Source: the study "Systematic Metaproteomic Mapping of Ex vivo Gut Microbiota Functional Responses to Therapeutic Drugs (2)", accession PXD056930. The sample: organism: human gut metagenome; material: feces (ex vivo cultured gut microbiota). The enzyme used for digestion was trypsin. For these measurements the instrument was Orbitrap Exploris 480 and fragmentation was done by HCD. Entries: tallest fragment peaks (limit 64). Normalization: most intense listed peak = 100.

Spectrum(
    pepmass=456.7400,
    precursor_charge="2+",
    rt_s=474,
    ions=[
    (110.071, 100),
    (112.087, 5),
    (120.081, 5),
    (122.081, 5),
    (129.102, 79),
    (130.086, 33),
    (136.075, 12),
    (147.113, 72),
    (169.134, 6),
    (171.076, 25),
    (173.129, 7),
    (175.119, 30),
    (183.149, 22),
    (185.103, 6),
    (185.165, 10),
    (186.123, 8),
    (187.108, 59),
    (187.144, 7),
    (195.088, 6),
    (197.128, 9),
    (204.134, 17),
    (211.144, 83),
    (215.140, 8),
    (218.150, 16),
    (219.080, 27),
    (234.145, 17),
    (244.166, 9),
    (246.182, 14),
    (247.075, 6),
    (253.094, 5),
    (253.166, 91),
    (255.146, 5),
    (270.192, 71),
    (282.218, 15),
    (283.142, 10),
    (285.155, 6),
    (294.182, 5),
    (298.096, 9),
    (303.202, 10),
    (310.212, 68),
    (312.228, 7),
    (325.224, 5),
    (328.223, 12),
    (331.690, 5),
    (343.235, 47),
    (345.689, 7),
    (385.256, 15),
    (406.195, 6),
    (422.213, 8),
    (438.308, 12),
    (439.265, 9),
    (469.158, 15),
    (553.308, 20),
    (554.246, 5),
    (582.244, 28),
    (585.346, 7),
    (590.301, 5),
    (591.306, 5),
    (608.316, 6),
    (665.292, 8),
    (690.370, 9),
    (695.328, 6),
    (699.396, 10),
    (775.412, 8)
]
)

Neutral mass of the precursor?
In daltons, 911.465, from (m/z − 1.00728) × 2.

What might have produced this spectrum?
#1 HC(cam)GNIIAK [very high, 99%]

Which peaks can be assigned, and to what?
  110.07 immonium H
  129.10 y1-H2O
  147.11 y1
  130.09 y1-NH3
  582.24 b5
  218.15 y2
  469.16 b4
  298.10 b2
  775.41 y7
  695.33 b6
  285.16 internal-GNI
  554.25 a5

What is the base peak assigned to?
m/z 110.071, ion immonium H, the immonium ion of histidine.

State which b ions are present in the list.
b2, b4, b5 and b6.

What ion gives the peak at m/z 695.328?
The peak at m/z 695.328 comes from b6, that is, the first 6 residues (HCGNII), charge 1+.

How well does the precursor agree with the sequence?
That is an error of +0.8 ppm, since the calculated m/z is 456.7396.